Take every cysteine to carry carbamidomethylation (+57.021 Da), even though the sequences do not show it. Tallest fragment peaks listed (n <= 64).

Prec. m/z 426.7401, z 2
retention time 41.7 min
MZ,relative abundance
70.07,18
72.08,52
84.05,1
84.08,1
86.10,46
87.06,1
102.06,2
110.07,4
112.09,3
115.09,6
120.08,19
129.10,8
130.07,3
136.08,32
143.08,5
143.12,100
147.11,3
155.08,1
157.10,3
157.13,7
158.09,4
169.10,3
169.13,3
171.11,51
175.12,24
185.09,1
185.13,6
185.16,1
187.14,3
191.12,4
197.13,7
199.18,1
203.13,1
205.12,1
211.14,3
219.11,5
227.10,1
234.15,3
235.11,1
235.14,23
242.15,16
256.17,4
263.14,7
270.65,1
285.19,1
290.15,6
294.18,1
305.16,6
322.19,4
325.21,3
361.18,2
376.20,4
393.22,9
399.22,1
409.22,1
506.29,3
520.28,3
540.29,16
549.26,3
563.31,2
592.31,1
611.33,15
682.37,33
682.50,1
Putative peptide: AVAAFAFR (very strong)
Modified residues: none
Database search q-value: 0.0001
Protein: Adenine DNA glycosylase (mutY, Q0RBN1)
Position in protein: 163-170
Protein's organism: Frankia alni
Measured neutral mass: 851.466 Da
Interpreted peaks: {"72.08": "V immonium", "112.09": "R-NH3 immonium", "115.09": "internal AA-CO", "120.08": "F immonium", "143.08": "internal AA", "143.12": "a2", "158.09": "y1-NH3", "171.11": "b2", "175.12": "y1", "191.12": "internal AF-CO", "219.11": "internal AF", "242.15": "b3", "270.65": "y4++", "290.15": "internal AAF", "305.16": "y2-NH3", "322.19": "y2", "361.18": "internal AAFA", "376.20": "y3-NH3", "393.22": "y3", "540.29": "y4", "611.33": "y5", "682.37": "y6"}

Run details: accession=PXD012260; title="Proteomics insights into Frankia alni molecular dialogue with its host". The sample analysed here came from Frankia alni ACN14a. Enzymatic digestion was performed using trypsin. Acquired on Q Exactive.